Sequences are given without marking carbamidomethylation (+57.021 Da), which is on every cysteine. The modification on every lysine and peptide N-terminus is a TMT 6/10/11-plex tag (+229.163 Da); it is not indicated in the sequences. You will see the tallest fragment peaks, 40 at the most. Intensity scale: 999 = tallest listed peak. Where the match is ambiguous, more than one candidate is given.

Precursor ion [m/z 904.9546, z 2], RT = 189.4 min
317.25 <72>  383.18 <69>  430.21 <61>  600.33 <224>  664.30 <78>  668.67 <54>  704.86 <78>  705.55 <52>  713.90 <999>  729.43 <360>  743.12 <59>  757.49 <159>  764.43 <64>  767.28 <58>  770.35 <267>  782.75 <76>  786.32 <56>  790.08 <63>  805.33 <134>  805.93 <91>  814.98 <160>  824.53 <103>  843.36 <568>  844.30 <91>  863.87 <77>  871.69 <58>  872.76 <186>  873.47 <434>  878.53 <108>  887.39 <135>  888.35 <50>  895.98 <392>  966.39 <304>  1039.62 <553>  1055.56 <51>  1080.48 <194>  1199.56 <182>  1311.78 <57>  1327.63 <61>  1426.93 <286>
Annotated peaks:
- y3+, 383.18
- y6+, 770.35
- y8+, 966.39
- y9+, 1080.48
- b1+, 317.25
- b2+, 430.21
- b4+, 600.33
- b5+, 729.43
- b6+, 843.36
- b8+, 1039.62
- b9+, 1199.56
- b10+, 1327.63
- b11+, 1426.93
- precursor-H2O++, 895.98
- b6+ iso1, 844.30
Possible peptides: {"SLGIENPVCQVSNY": "99%"}
Molecular formula: C75[13C]4H126N19[15N]O26S
Precursor mass error: -1.7 ppm
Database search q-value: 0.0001
Source protein: Malonyl-CoA-acyl carrier protein transacylase (Mcat, D3ZPF2)
Protein positions: 214-227
Taxon: Rattus norvegicus
Measured neutral mass: 1807.895 Da
Termini: one end was not made by the enzyme

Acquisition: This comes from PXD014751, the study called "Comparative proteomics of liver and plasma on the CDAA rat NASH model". This sample is of Rattus norvegicus origin. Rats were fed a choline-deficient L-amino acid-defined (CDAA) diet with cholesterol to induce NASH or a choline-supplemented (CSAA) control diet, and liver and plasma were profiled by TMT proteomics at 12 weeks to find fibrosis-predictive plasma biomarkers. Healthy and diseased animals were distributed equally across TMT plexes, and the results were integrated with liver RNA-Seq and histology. The sample: strain: Han Wistar (RjHan:WI); time: 12 weeks on diet; diet: CDAA and CSAA animals mixed in one TMT plex. The proteins underwent trypsin digestion. Setup: Orbitrap Fusion Lumos, CID. Fragment masses are of low resolution, good to about 0.5 m/z.